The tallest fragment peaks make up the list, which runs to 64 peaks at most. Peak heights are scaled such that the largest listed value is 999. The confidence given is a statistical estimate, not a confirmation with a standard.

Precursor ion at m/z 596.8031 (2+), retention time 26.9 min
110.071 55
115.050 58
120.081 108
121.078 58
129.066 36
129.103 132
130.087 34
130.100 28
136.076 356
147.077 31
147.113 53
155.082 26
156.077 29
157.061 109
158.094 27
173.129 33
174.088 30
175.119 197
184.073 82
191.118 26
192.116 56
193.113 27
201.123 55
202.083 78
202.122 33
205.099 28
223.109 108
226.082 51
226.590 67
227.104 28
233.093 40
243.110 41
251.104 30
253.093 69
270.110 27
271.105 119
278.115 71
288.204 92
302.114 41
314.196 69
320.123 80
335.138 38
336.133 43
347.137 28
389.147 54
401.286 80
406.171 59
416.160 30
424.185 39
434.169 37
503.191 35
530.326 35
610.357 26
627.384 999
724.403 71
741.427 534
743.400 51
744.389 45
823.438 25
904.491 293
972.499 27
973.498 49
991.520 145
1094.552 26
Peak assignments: y1 at 175.119; y2 at 288.204; y3 at 401.286; y4 at 530.326; y5 at 627.384; y5++ at 314.196; y6 at 741.427; y7 at 904.491; y8 at 991.520; b2 at 115.050; b3 at 202.083; y1-NH3 at 158.094; y5-NH3 at 610.357; y6-NH3 at 724.403; b3-H2O at 184.073; b4-H2O at 271.105; b5-H2O at 434.169; a3 at 174.088; internal SY-CO at 223.109; internal PE at 227.104; internal SY-H2O at 233.093; internal SY at 251.104; internal YN at 278.115; imm. Y at 136.076
Interpretation: GGSSYNPEIIR
Est. probability: 99%
Other candidates: -
Chemical formula: C51H81N15O18 | Calculated mass: 1191.5884 Da | Bond coverage: 9 of 10 | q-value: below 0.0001 | Order taken from the database: none

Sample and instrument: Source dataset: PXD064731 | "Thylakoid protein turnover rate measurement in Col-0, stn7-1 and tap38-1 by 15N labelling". Biological source: Arabidopsis thaliana. Conditions of this sample: strain: Col-0; genotype: wild type; treatment: 15N metabolic labelling. Proteins were subjected to digestion with trypsin. Instrument: Orbitrap Exploris 240; fragmentation: HCD.